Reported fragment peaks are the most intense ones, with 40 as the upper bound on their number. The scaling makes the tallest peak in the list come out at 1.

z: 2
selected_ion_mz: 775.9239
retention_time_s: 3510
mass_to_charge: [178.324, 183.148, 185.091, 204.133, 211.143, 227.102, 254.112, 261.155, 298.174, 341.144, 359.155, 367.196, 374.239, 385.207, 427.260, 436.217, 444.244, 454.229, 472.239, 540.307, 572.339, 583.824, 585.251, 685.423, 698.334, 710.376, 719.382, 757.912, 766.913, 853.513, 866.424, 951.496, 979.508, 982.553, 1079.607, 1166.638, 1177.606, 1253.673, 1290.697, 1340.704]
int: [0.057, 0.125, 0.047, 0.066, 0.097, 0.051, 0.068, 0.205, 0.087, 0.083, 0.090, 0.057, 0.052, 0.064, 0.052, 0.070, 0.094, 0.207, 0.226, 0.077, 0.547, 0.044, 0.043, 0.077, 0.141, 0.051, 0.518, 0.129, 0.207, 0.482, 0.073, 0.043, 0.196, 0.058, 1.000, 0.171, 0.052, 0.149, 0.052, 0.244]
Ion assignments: y(11) 1079.607, y(6) 572.339, y(15)++ 719.382, y(9) 853.513, y(14) 1340.704, b(5) 472.239, b(5)-H2O 454.229, precursor-H2O++ 766.913, y(3) 261.155, b(10) 979.508, y(12) 1166.638, y(13) 1253.673, b(7) 698.334, a(2) 183.148, b(2) 211.143, a(5) 444.244, PSSS internal 359.155, b(3) 298.174, y(11)++ 540.307, y(7) 685.423, b(9) 866.424, y(2) 204.133, b(4) 385.207, y(10) 982.553, b(4)-H2O 367.196, b(13) 1290.697, b(12) 1177.606, y(4) 374.239, y(9)++ 427.260, y(15)-H2O++ 710.376, PE internal 227.102, PS internal 185.091, y(12)++ 583.824, PSSSPE internal 585.251
Putative peptide: LPSSSPEPALPTIGGK (prob. 99%)
Molecular formula: C69H115N17O23
Calculated mass: 1549.8352 Da
Precursor error: -1.2 ppm
Backbone bonds with an ion: 12 of 15
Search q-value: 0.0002
Neutral mass: 1549.833 Da
Order not shown by the fragments: P8-A9, P11-T12, G15-K16

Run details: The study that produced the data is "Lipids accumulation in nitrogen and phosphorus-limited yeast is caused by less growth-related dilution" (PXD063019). The study covers Yarrowia lipolytica and Rhodotorula toruloides. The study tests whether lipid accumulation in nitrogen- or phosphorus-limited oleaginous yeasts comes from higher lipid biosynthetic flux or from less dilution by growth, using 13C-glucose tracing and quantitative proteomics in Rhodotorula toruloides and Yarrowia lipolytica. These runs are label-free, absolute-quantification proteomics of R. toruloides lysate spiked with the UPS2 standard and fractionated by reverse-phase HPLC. The sample: strain: IFO0880; material: cells; method: label-free data-dependent acquisition, Orbitrap Fusion Lumos. Peptides were generated by digestion with trypsin. Peptide fragmentation: HCD.